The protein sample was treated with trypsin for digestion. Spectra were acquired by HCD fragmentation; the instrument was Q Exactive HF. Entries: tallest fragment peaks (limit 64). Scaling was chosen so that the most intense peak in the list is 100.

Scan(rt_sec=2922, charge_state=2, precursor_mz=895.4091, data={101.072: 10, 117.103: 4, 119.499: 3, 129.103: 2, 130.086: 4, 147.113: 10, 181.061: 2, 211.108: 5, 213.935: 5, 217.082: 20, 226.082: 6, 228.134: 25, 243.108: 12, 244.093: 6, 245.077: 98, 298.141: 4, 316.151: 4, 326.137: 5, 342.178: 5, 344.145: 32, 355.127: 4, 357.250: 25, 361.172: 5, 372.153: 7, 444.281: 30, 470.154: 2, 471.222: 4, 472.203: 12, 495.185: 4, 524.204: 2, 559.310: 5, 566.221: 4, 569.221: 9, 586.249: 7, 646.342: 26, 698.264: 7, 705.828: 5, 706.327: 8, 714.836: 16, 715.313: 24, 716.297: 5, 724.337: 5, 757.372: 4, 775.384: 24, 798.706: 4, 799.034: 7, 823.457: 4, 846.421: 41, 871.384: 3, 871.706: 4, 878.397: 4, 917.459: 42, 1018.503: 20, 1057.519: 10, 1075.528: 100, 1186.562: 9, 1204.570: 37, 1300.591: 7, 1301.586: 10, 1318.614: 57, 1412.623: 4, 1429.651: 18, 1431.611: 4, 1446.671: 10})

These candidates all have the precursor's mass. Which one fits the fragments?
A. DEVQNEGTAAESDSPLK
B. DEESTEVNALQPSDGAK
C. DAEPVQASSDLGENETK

Option A.

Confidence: 0.99
Peak labels:
- 101.072: Imm-Q
- 129.103: y1-H2O
- 130.086: y1-NH3
- 147.113: y1
- 217.082: a2
- 226.082: internal NE-H2O
- 228.134: internal VQ
- 243.108: internal QN
- 244.093: internal NE
- 245.077: b2
- 316.151: a3
- 326.137: b3-H2O
- 342.178: internal VQN
- 344.145: b3
- 357.250: y3
- 372.153: internal QNE
- 444.281: y4
- 471.222: internal EVQN
- 472.203: b4
- 559.310: y5
- 569.221: b5-NH3
- 586.249: b5
- 646.342: y6
- 698.264: b6-NH3
- 714.836: y14-H2O++
- 757.372: y7-H2O
- 775.384: y7
- 846.421: y8
- 917.459: y9
- 1018.503: y10
- 1057.519: y11-H2O
- 1075.528: y11
- 1186.562: y12-H2O
- 1204.570: y12
- 1300.591: y13-H2O
- 1301.586: y13-NH3
- 1318.614: y13
- 1429.651: y14-NH3
- 1446.671: y14